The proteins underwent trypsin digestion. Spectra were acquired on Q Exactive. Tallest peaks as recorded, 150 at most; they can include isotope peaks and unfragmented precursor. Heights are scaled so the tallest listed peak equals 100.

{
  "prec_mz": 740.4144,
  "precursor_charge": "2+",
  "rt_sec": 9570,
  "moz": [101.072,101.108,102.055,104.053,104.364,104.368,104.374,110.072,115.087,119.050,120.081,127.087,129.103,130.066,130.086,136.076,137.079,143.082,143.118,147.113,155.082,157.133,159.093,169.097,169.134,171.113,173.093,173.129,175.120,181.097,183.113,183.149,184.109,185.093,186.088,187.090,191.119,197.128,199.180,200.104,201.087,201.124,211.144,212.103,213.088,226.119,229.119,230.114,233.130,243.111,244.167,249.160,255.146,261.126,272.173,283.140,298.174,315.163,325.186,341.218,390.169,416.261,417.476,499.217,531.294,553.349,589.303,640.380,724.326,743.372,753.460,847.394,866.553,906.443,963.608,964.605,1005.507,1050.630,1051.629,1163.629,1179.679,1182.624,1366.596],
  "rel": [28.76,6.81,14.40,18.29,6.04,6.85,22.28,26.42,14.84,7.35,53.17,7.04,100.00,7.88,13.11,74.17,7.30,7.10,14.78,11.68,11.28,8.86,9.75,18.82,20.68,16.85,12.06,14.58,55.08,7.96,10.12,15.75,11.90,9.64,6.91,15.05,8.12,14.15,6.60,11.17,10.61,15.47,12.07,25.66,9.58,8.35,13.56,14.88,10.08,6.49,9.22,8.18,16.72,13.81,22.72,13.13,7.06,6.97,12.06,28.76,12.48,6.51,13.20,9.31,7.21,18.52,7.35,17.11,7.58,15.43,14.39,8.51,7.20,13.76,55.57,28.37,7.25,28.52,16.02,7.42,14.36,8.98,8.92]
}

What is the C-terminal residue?
Arginine, written R.

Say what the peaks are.
m/z 101.072: a2
m/z 102.055: imm E
m/z 175.120: y1
m/z 212.103: b3-18
m/z 230.114: b3
m/z 255.146: y2-17
m/z 272.173: y2
m/z 283.140: b4-18
m/z 499.217: b6-18
m/z 553.349: y5
m/z 640.380: y6
m/z 753.460: y7
m/z 866.553: y8
m/z 963.608: y9
m/z 964.605: y9 M+1
m/z 1050.630: y10
m/z 1051.629: y10 M+1
m/z 1179.679: y11

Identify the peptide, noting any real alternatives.
#1 AGTAESPLLSPALPR: near certain

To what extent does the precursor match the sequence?
Theory gives m/z 740.4119; the error is then +3.3 ppm.